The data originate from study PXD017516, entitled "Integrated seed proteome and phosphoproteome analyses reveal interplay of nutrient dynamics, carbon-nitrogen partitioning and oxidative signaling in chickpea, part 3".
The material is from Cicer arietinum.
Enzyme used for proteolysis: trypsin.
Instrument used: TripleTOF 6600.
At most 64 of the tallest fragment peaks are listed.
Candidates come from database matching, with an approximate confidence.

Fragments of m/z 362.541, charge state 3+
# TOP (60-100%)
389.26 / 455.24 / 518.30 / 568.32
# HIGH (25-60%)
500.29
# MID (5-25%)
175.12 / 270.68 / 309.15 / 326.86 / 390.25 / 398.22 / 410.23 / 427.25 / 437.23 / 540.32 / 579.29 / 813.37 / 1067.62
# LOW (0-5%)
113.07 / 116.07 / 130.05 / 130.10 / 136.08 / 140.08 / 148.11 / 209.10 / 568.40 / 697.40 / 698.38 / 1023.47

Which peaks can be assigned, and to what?
175.12 (y1), 389.26 (y3), 518.30 (y4), 398.22 (b4), 455.24 (b5), 568.32 (b6), 500.29 (y4-H2O), 437.23 (b5-H2O), 427.25 (a5)

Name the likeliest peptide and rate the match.
* RPSGGIETLR | confident, 99%

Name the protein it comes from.
phosphoenolpyruvate carboxylase (LOC101497901, A0A3Q7YCM4), residues 759 to 768.

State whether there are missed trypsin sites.
None were missed.

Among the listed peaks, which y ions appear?
y1, y3 and y4.